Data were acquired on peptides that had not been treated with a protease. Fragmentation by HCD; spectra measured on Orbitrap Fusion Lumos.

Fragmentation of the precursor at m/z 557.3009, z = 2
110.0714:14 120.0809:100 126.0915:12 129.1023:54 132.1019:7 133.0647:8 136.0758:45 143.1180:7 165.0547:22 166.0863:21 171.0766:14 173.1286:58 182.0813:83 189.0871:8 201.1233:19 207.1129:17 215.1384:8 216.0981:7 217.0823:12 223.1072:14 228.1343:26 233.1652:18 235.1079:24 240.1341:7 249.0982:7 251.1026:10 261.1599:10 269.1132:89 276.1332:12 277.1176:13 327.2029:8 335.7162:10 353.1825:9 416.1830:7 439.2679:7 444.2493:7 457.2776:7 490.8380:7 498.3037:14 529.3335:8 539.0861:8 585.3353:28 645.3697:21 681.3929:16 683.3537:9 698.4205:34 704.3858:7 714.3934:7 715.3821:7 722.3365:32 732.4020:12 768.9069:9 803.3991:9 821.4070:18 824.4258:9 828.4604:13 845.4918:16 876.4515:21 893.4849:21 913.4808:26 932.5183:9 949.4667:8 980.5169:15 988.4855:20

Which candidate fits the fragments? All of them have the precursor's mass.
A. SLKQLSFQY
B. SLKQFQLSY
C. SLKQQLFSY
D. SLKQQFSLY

C, SLKQQLFSY. A count of matched b and y ions gives 5 for A, 8 for B, 10 for C and 7 for D.

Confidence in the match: 99%
Peak assignments: 182.0813 y1, 269.1132 y2, 416.1830 y3, 913.4808 y7, 201.1233 b2, 457.2776 b4, 585.3353 b5, 698.4205 b6, 845.4918 b7, 932.5183 b8, 251.1026 y2-H2O, 439.2679 b4-H2O, 681.3929 b6-NH3, 828.4604 b7-NH3, 173.1286 a2, 207.1129 int. FS-CO, 233.1652 int. LF-CO, 235.1079 int. FS, 261.1599 int. LF, 498.3037 int. LKQQ, 120.0809 immonium F, 136.0758 immonium Y